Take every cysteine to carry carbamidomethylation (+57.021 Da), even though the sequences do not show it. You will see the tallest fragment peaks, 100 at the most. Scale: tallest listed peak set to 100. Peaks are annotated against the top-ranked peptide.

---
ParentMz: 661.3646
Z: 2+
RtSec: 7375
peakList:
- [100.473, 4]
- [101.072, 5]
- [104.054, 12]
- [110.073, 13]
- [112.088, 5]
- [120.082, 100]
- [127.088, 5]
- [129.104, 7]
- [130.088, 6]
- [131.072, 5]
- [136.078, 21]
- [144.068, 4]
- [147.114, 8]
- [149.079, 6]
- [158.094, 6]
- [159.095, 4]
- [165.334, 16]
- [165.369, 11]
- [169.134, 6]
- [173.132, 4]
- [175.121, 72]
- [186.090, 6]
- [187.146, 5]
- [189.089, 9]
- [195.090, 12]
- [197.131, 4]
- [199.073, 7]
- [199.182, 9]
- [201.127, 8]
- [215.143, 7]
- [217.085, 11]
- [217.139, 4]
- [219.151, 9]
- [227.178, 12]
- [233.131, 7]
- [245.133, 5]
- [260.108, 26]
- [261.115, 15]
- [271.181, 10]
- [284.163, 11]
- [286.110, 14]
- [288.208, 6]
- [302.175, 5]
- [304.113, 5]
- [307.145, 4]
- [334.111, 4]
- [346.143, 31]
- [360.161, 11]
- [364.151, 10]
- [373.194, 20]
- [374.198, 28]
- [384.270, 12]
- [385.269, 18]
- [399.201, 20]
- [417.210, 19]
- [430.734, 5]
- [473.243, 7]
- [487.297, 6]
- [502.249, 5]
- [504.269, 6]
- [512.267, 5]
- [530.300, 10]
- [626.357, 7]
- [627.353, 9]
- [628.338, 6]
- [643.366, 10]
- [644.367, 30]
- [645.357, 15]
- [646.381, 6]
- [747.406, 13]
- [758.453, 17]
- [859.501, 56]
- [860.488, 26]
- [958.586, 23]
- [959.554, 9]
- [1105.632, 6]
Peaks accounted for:
175.121,y1 +R
288.208,y2 +L
645.357,y5 +DEI
758.453,y6 +L
859.501,y7 +T
958.586,y8 +V
1105.632,y9 +F
217.085,b2 +DT
364.151,b3 +F
158.094,y1-NH3
271.181,y2-NH3
384.270,y3-NH3
627.353,y5-H2O
628.338,y5-NH3
199.073,b2-H2O
346.143,b3-H2O
189.089,a2
112.088,imm R-NH3
120.082,imm F
Potential peptides: {"DTFVTLDEILR": "99%"}
Formula: C59H96N14O20
Theoretical neutral mass: 1320.6925 Da
Mass error: +16.7 ppm
Cleavages seen: 7 of 10
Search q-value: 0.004
Protein match: Double-strand break repair protein MRE11 (MRE11, P49959)
Position in protein: 35-45
Measured neutral mass: 1320.715 Da
Residues whose order the peaks leave open: D1-T2, D7-I9

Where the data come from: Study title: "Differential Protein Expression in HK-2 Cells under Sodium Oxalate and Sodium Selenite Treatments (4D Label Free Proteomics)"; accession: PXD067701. This sample is of Homo sapiens origin. Sample conditions: strain: HK-2; material: cells; treatment: sodium oxalate. enzyme=trypsin. Fragmentation by HCD; spectra measured on Q Exactive.